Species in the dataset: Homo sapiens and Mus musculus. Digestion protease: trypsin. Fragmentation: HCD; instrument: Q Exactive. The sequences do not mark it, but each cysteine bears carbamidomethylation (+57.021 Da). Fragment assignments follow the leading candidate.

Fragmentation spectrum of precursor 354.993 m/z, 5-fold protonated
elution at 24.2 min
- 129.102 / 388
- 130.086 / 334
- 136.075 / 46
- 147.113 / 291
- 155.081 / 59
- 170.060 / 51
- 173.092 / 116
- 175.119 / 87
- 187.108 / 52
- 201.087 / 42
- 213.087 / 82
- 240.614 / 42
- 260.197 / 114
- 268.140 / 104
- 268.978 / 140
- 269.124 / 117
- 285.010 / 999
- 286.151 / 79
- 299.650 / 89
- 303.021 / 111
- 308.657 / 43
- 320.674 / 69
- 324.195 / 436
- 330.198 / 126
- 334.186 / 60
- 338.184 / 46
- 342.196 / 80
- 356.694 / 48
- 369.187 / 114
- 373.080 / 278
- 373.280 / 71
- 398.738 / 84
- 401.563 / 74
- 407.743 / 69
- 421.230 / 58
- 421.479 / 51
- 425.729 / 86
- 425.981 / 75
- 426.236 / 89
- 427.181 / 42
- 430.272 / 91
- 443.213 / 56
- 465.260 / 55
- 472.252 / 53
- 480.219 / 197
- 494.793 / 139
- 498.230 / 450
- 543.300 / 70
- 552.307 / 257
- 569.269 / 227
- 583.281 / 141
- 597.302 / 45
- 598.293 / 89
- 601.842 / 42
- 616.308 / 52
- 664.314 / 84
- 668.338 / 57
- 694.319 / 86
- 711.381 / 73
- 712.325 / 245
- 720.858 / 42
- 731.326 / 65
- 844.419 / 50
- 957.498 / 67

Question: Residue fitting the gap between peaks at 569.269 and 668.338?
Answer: The separation is 99.069, consistent with valine (V) at residue mass 99.068.

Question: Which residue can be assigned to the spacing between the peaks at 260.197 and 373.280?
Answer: That is a gap of 113.083, so it matches leucine or isoleucine (L/I) (residue mass 113.084).

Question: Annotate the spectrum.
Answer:
* 147.113 = y1 +K
* 260.197 = y2 +L
* 373.280 = y3 +L
* 430.272 = y7^2
* 494.793 = y8^2 +E
* 330.198 = y8^3
* 552.307 = y9^2 +D
* 601.842 = y10^2 +V
* 401.563 = y10^3
* 472.252 = y12^3 +PD
* 201.087 = b2 +AE
* 569.269 = b5 +RPD
* 668.338 = b6 +V
* 129.102 = y1-H2O
* 130.086 = y1-NH3
* 543.300 = y9-H2O^2
* 173.092 = a2
* 369.187 = RPD internal
* 427.181 = PDVD internal
* 498.230 = ERPD internal

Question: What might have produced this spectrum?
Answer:
1. AERPDVDEKRSDLLK, 99%

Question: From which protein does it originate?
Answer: Cytoplasmic dynein 1 heavy chain 1 (DYNC1H1, Q14204, Homo sapiens), residues 3719 to 3733; the same sequence is also encoded elsewhere (other genes: 1).

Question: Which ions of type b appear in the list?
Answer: b2, b5 and b6.

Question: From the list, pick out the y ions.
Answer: y1, y2, y3, y7, y8, y9, y10 and y12.

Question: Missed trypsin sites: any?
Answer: The chain stayed uncut after K9 and R10, which makes 2.